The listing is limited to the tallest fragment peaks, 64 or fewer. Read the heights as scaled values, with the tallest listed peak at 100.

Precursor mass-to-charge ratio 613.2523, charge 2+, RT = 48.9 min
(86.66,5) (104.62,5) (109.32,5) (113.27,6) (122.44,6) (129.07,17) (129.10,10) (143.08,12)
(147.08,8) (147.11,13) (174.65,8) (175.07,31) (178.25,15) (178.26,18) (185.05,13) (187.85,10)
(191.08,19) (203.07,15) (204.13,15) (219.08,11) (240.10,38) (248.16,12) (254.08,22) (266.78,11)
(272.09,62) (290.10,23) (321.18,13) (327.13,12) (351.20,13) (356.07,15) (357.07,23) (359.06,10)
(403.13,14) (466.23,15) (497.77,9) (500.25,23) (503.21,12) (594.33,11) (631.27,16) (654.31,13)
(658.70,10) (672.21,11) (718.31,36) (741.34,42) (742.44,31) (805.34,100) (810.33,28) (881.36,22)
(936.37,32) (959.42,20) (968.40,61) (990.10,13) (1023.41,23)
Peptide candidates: {"EQSADDNDFGK": "confident, 99%"}
Molecular formula: C49H72N14O23; Theoretical neutral mass: 1224.4895 Da; Precursor error: +0.5 ppm; Backbone bonds with an ion: 7 of 10; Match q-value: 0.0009; Order taken from the database: E1-Q2, D5-N7
Peak annotations:
147.11	y1 +K
204.13	y2 +G
351.20	y3 +F
466.23	y4 +D
810.33	y7 +DDN
881.36	y8 +A
968.40	y9 +S
129.10	y1-H2O
240.10	b2-H2O
327.13	b3-H2O

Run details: Experimental condition: organism: Saccharomyces cerevisiae. The proteins were cleaved with trypsin. Peptides were fragmented with HCD.